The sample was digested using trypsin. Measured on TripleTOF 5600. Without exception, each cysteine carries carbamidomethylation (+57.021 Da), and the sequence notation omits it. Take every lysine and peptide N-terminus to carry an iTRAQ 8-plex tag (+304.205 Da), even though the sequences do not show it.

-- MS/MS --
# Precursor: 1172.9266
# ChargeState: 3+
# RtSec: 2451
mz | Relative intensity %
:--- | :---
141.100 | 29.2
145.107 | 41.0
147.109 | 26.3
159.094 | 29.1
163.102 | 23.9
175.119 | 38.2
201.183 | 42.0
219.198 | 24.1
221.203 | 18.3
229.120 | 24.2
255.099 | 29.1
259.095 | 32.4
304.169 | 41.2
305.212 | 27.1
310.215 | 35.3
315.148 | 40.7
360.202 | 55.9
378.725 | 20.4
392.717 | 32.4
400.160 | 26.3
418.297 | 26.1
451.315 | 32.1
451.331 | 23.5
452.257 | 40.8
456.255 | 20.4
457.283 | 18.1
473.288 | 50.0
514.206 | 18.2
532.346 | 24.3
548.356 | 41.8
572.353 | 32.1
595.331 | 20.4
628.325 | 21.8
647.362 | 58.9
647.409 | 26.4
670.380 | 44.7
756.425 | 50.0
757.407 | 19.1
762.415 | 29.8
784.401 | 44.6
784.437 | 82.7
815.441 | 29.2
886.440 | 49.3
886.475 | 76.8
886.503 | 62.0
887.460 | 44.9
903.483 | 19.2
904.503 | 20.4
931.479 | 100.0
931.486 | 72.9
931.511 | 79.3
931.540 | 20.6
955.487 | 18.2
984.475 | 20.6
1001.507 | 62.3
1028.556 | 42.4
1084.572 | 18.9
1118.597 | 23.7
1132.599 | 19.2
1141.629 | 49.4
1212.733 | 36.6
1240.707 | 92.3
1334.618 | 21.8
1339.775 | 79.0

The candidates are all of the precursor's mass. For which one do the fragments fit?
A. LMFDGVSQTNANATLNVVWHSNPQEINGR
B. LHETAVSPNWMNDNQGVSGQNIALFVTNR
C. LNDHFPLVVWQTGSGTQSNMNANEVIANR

C, namely LNDHFPLVVWQTGSGTQSNMNANEVIANR. Matched b and y ions per candidate: 2 for A, 2 for B and 17 for C.

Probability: 99%
Fragment ions: 175.119 -> y1 | 360.202 -> y3 | 473.288 -> y4 | 572.353 -> y5 | 815.441 -> y7 | 886.475 -> y8 | 418.297 -> b1 | 532.346 -> b2 | 647.362 -> b3 | 784.437 -> b4 | 392.717 -> b4++ | 931.486 -> b5 | 1028.556 -> b6 | 1141.629 -> b7 | 1240.707 -> b8 | 1339.775 -> b9 | 670.380 -> b9++ | 456.255 -> y4-NH3 | 1084.572 -> b17-NH3++ | 310.215 -> int PLV | 400.160 -> int DHF | 457.283 -> int FPLV | 514.206 -> int NDHF | 159.094 -> immonium W | 305.212 -> whole tag